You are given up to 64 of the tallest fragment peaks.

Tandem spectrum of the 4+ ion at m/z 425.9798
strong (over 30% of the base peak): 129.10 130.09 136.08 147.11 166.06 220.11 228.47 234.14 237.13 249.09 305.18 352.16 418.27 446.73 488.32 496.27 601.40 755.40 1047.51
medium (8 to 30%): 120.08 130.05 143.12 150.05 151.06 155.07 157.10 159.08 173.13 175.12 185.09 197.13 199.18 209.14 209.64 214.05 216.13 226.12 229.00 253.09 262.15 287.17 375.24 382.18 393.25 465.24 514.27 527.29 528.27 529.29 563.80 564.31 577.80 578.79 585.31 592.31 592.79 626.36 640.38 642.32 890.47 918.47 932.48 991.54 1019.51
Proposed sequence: VHDLALRADYEIASK, near certain
Mods: none
Chemical formula: C75H121N21O24
Matched intensity: 47%
Bonds covered: 8 of 14
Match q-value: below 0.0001
Source protein: Putative RNA-binding protein Luc7-like 2 (LUC7L2, Q9Y383)
Taxon: Homo sapiens
Observed mass: 1699.890 Da
Order not shown by the fragments: V1-H2, L4-D9
Peak labels: 147.11 is y1 +K, 234.14 is y2 +S, 305.18 is y3 +A, 418.27 is y4 +I, 209.64 is y4²⁺, 237.13 is b2 +VH, 352.16 is b3 +D, 991.54 is b9, 496.27 is b9²⁺, 577.80 is b10²⁺ +Y, 642.32 is b11²⁺ +E, 129.10 is y1-H2O, 130.09 is y1-NH3, 216.13 is y2-H2O, 287.17 is y3-H2O, 529.29 is y5-H2O, 209.14 is a2, 159.08 is internal-AS, 253.09 is internal-HD, 136.08 is imm Y

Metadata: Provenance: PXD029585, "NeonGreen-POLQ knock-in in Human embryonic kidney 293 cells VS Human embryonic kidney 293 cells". Sample species: Homo sapiens. Conditions of this sample: strain: HEK-293T; material: nuclear extract; extract: mNeonGreen-Trap immunoprecipitation. The sample was digested using trypsin. Recorded with HCD fragmentation (instrument: Orbitrap Exploris 480).